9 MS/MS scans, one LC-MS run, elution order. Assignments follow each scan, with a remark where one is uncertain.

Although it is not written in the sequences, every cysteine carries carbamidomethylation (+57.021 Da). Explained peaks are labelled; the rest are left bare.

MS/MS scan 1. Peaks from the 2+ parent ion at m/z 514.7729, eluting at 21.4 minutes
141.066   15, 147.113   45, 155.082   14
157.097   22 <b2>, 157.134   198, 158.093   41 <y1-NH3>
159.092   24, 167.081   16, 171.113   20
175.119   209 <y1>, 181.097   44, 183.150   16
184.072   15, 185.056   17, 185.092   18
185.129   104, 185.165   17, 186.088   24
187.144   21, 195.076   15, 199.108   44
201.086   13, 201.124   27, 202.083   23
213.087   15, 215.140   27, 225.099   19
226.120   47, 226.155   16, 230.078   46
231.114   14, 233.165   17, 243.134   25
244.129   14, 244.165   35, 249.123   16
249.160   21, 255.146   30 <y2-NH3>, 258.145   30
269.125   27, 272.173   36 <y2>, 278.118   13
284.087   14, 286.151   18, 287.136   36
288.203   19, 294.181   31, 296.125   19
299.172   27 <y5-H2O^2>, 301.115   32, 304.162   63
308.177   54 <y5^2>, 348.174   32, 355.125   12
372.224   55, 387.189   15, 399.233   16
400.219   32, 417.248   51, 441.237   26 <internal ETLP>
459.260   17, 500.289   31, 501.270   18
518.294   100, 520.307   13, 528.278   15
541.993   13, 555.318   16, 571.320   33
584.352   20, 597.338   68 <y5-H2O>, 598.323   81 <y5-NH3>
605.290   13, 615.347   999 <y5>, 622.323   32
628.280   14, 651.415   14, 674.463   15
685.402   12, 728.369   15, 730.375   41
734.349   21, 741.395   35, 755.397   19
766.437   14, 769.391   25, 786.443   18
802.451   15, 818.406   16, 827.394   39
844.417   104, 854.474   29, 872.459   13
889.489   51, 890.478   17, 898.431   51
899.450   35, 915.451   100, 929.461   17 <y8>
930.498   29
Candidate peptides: {"VGQEETLPR": "30%"}

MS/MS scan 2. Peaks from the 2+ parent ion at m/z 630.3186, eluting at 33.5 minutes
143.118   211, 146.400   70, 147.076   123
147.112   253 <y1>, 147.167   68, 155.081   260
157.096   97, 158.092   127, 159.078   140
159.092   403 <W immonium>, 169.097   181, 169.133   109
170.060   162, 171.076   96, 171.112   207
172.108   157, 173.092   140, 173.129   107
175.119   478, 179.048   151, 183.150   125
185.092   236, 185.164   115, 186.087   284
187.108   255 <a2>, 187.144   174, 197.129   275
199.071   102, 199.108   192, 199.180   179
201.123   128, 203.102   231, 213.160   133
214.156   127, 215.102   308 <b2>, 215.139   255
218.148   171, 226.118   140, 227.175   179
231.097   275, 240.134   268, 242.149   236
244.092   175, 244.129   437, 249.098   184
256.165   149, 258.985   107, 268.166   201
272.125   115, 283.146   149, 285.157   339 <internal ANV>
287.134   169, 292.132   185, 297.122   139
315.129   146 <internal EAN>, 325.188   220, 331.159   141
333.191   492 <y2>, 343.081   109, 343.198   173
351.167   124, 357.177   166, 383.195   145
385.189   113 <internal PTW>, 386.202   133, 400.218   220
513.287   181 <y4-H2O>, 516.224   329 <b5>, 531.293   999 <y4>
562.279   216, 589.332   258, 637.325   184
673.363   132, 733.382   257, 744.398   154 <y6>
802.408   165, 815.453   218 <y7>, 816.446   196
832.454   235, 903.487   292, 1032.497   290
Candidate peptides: {"VDTEANVPTWK": "55%"}

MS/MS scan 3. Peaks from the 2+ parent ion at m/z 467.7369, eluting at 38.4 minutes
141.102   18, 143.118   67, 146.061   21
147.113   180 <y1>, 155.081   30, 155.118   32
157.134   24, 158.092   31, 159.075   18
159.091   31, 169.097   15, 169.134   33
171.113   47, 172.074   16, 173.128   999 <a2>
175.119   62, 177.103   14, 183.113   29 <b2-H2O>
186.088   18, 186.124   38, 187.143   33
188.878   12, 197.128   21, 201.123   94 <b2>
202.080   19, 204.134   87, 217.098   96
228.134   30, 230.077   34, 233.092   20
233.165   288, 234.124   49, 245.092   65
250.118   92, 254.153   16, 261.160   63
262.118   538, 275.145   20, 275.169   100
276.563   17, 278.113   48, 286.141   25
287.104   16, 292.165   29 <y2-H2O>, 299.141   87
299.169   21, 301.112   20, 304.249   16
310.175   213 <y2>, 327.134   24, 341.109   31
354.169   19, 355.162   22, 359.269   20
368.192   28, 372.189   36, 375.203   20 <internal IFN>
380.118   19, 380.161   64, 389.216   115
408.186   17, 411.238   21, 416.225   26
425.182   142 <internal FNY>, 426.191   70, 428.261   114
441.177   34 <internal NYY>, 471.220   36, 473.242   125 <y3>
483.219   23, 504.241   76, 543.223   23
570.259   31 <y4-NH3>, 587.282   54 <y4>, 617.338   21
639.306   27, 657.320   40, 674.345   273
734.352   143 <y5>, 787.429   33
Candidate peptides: {"SIFNYYK": "80%"}

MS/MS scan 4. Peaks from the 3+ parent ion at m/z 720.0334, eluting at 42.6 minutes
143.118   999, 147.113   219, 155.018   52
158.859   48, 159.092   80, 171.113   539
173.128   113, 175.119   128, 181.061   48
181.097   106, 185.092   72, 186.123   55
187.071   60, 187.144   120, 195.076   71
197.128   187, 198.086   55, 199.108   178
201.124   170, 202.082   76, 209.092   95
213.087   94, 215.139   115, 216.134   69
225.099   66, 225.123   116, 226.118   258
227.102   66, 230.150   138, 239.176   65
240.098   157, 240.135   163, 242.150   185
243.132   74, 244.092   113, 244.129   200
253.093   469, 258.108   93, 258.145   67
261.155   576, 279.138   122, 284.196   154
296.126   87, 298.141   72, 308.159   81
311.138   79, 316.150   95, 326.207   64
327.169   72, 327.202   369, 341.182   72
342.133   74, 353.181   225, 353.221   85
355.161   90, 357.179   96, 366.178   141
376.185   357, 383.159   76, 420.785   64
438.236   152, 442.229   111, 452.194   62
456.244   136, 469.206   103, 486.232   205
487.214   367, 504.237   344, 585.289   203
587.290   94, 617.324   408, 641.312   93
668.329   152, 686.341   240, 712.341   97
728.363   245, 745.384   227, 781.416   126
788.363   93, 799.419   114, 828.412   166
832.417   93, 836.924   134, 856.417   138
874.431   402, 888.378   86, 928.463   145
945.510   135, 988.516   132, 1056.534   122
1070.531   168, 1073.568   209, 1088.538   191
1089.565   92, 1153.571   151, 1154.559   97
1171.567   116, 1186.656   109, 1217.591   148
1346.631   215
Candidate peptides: unidentified

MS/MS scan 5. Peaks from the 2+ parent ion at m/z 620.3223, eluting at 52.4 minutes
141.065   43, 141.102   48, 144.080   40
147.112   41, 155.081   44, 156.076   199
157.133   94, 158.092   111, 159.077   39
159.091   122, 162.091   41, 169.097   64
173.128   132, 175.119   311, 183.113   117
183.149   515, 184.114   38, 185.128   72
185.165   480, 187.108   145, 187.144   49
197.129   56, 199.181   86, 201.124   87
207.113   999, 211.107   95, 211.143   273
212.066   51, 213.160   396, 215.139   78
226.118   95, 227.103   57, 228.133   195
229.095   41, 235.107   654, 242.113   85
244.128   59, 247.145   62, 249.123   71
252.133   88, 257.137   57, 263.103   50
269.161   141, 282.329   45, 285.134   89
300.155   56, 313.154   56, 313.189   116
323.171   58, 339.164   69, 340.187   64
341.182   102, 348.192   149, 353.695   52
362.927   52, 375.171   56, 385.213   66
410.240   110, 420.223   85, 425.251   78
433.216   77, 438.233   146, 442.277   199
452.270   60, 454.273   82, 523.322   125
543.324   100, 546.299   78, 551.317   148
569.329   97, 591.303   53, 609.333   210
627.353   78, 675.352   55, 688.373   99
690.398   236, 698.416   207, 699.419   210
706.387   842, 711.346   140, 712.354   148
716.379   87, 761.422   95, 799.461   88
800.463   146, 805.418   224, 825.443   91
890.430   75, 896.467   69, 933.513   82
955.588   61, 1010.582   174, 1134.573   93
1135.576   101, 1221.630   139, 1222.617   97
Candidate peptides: not identified

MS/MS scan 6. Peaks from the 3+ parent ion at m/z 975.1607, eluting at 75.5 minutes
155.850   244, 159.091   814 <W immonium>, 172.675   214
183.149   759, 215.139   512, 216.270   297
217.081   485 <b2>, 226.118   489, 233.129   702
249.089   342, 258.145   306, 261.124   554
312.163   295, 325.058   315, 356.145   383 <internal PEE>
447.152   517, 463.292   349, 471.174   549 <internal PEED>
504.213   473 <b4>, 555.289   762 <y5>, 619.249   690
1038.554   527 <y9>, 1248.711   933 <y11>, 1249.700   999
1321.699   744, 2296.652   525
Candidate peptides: {"SEWTKPEEDVPYLTPILEQLHAEAK": "60%"}

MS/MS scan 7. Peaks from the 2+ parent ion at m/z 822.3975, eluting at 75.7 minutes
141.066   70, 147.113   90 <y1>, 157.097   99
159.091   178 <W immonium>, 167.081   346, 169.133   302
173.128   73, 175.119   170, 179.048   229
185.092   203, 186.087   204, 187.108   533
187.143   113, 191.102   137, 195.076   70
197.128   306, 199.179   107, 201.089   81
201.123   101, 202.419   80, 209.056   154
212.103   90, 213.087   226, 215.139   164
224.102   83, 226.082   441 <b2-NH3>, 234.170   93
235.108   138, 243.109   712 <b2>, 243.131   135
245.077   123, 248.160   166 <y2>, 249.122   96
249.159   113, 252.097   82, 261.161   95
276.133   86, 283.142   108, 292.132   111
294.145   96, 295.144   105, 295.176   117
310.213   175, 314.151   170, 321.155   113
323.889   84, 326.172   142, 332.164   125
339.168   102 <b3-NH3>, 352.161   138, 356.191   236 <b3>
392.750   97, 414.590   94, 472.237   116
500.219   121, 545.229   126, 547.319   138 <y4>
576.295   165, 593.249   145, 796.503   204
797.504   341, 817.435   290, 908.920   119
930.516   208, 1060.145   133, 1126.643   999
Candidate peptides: {"NQLYGDGFAMWLTK": "70%"}

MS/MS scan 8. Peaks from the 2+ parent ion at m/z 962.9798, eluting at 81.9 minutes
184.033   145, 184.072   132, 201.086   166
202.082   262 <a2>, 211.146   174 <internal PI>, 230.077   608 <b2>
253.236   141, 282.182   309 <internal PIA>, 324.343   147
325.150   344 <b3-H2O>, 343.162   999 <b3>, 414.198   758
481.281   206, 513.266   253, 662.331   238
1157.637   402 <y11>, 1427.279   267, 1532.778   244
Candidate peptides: {"NDIFFMPIAAQQTMGIK": "60%"}

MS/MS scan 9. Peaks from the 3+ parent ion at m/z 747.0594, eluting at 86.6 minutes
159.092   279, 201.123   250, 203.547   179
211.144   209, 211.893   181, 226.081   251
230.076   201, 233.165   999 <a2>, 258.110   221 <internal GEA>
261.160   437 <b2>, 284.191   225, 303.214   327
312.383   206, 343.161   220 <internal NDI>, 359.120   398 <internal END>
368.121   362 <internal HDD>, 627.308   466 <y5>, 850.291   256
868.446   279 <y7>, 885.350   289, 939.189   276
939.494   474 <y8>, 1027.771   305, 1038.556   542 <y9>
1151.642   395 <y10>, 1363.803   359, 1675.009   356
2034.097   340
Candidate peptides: {"FIENDIVGEALVALQHDDLK": "90%"}
Monoisotopic mass: 2238.1532 Da; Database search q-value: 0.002; Source protein: Protein STE50 (MMYC01_207479, A0A175VX96)

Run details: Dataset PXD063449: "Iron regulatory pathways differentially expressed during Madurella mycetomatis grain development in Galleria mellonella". organism=Madurella mycetomatis. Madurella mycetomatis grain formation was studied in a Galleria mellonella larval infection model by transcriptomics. The peptides come from proteins digested with trypsin. Acquired on Q Exactive with HCD.